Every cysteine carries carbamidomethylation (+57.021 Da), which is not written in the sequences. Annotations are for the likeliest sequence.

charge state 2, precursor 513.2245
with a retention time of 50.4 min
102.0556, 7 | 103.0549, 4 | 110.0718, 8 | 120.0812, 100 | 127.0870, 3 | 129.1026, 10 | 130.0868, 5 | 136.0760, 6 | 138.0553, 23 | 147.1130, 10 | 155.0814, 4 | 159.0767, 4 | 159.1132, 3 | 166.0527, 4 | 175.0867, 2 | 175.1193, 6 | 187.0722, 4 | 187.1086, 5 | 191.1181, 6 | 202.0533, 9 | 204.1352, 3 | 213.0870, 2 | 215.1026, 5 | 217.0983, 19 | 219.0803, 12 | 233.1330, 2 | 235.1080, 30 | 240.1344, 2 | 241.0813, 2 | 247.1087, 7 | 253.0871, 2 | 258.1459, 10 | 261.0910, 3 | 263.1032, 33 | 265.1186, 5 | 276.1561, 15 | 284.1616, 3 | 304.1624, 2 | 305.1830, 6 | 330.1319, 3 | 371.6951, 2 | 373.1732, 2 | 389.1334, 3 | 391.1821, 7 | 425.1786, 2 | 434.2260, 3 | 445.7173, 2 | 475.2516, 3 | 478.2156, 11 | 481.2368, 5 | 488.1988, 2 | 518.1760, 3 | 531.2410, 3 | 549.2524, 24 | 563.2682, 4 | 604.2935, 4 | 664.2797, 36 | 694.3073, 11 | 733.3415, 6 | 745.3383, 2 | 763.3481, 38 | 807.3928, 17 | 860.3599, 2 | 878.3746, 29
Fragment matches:
147.11 → y1+
276.16 → y2+
391.18 → y3+
478.22 → y4+
549.25 → y5+
664.28 → y6+
763.35 → y7+
878.37 → y8+
263.10 → b2+
129.10 → y1-H2O+
130.09 → y1-NH3+
258.15 → y2-H2O+
373.17 → y3-H2O+
531.24 → y5-H2O+
745.34 → y7-H2O+
860.36 → y8-H2O+
235.11 → a2+
159.08 → internal AS
187.07 → internal DA
187.11 → internal DV-CO
215.10 → internal DV
330.13 → internal DVD
389.13 → internal DASD
102.06 → Imm-E
120.08 → Imm-F
Peptide: FDVDASDEK [0.99]
PTMs: none
Elemental formula: C43H64N10O19
Mass error: -0.5 ppm
Intensity explained: 65%
Cleavages seen: 8 of 8
From protein: 5'-3' exoribonuclease 2 (XRN2, Q5ZIP4)
Taxon: Gallus gallus

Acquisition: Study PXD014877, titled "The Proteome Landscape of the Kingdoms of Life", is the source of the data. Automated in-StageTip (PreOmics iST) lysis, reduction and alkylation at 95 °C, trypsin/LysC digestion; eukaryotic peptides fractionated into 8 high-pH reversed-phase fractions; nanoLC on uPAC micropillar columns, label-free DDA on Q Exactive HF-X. Experimental condition: organism: Gallus gallus; fraction: high-pH fraction 7. Enzymatic digestion was performed using trypsin. MS/MS fragmentation: HCD.